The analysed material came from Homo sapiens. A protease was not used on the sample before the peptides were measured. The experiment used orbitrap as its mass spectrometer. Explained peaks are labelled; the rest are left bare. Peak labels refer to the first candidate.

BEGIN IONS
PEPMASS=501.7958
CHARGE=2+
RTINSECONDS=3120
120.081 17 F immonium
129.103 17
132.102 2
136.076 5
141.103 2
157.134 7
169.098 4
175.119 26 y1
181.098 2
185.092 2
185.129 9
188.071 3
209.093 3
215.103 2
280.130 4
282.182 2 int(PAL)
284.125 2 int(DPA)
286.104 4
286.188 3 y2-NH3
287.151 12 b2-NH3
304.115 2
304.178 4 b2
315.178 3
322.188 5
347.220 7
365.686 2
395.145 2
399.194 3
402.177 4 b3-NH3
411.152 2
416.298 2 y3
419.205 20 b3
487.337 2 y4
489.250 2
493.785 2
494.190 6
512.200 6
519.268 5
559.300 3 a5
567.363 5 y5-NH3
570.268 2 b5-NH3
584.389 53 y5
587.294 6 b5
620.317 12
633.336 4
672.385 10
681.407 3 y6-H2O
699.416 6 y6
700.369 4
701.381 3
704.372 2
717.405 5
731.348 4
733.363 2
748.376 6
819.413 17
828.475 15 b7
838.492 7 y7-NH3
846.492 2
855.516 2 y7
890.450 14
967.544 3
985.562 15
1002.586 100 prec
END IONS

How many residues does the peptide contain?
Length: 8 residues.

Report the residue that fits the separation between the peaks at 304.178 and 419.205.
Difference 115.027, in line with aspartate (D) (residue mass 115.027).

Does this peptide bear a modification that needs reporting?
Negative.

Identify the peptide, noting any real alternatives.
FRDPALKR
Probability: 99%

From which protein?
Large ribosomal subunit protein eL27 (RPL27, P61353), residues 101 to 108.